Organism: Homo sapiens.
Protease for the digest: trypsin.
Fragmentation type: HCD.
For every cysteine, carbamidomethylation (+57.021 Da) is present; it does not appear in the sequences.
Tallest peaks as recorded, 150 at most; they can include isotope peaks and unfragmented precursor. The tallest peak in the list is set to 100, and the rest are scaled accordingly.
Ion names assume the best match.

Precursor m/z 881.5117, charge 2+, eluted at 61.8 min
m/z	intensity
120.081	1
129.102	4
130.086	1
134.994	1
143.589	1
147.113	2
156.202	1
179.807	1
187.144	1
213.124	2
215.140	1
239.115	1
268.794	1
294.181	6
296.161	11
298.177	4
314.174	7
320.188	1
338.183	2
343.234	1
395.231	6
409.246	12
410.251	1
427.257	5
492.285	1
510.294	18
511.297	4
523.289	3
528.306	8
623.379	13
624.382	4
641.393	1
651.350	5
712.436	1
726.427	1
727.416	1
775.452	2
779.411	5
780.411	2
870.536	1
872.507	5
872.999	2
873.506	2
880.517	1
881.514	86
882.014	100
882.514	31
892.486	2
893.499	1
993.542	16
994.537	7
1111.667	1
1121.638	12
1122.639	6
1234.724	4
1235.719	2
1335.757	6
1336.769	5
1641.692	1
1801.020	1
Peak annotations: y1 +K 147.11, y2 +F 294.18, y3 +T 395.23, y4 +Q 523.29, y5 +Q 651.35, y6 +Q 779.41, y7 +L 892.49, y8 +T 993.54, y9 +K 1121.64, y10 +L 1234.72, y11 +T 1335.76, y13++ +TI 775.45, b2 +[Acetyl]-AV 213.12, b3 +T 314.17, b4 +I 427.26, b5 +T 528.31, b6 +L 641.39, b8 +KT 870.54, b10 +LQ 1111.67, y1-H2O 129.10, y1-NH3 130.09, b3-H2O 296.16, b4-H2O 409.25, b5-H2O 510.29, b6-H2O 623.38, p-H2O++ 872.51, p++ 881.51, internal-TI-CO 187.14, internal-TI 215.14, internal-TLK 343.23, immonium F 120.08, b4-H2O isotope 410.25, b5-H2O isotope 511.30, b6-H2O isotope 624.38, y6 isotope 780.41, p++ isotope 882.01, p++ 2nd isotope 882.51, y8 isotope 994.54, y9 isotope 1122.64, y10 isotope 1235.72, y11 isotope 1336.77
Sequences that fit:
1) [Acetyl]-AVTITLKTLQQQTFK, 99%
Modifications: acetylation on the N-terminus; Calculated monoisotopic mass: 1761.0036 Da; Precursor mass error: +3.0 ppm; Cleavages seen: 13 of 14; From protein: UV excision repair protein RAD23 homolog A (RAD23A, P54725); Position in protein: 2-16; Observed mass: 1761.009 Da; Order not shown by the fragments: A1-V2